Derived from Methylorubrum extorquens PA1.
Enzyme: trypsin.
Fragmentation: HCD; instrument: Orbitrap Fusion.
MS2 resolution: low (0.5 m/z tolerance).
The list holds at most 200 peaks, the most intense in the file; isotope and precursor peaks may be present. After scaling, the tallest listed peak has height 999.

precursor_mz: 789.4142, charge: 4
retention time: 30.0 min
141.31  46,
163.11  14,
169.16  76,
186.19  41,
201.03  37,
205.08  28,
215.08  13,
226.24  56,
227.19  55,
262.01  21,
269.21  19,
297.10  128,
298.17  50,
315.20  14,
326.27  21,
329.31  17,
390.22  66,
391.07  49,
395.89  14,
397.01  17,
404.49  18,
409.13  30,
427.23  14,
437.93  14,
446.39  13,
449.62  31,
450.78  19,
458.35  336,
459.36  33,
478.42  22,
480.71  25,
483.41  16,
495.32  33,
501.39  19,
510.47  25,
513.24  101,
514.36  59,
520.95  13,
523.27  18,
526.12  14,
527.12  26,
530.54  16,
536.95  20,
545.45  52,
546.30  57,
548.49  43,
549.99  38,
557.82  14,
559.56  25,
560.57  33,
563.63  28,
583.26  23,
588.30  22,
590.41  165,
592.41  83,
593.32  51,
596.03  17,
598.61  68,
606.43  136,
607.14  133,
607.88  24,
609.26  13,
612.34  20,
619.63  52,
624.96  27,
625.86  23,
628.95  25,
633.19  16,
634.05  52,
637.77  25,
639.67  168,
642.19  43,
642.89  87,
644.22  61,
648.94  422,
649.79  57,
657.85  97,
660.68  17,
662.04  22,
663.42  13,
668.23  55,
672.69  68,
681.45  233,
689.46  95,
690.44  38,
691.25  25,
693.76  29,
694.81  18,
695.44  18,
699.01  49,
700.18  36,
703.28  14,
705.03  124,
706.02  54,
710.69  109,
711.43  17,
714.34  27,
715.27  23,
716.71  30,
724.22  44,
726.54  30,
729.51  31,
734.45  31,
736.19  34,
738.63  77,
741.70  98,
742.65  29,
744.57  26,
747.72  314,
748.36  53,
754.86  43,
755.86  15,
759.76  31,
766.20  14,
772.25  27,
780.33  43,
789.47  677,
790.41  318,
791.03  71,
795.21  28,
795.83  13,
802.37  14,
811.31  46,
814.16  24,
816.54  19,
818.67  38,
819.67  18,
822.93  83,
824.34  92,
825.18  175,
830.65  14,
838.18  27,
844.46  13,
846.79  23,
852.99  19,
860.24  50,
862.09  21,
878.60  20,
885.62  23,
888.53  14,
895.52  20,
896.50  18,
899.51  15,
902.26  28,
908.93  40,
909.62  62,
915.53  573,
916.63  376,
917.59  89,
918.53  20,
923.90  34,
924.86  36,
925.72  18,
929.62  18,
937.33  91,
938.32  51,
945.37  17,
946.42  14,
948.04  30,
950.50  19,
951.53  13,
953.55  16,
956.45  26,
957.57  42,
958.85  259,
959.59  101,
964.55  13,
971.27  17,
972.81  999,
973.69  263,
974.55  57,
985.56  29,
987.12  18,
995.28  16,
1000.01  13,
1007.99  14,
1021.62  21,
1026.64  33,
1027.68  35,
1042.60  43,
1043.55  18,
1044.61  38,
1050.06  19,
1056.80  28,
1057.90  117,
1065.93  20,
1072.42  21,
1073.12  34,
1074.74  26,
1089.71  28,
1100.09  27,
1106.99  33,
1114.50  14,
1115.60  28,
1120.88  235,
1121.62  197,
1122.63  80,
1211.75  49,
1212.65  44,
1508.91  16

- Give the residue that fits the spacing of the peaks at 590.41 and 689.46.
  The difference is 99.05, which corresponds to valine (V), residue mass 99.07.

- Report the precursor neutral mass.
  3153.628 Da, found by subtracting 1.00728 from the m/z and multiplying the difference by 4.

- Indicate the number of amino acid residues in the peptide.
  31 residues.

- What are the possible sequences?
  VGAERNEAEARPKPAAPGAAPAQPEVTVSQR
Reliability: firm

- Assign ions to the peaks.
  390.22 y3, 590.41 y5, 689.46 y6, 915.53 y8, 458.35 y8 2+, 1211.75 y11, 606.43 y11 2+, 513.24 b5, 956.45 b9, 592.41 b11 2+, 824.34 b16 2+, 937.33 b19 2+, 972.81 b20 2+, 648.94 b20 3+, 681.45 b21 3+, 1120.88 b23 2+, 747.72 b23 3+, 822.93 b25 3+, 705.03 b13 2+ or b22 3+, 690.44 y6 iso1, 916.63 y8 iso1, 1212.65 y11 iso1

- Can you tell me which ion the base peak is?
  At m/z 972.81: b20 2+, corresponding to the first 20 residues (VGAERNEAEARPKPAAPGAA), charge 2+.

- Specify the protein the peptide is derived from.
  Histidine kinase (KEC54_05010, A0AAX3WL86), residues 284 to 314.

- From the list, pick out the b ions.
  b5, b9, b11, b16, b19, b20, b21, b23 and b25.

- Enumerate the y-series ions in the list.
  y3, y5, y6, y8 and y11.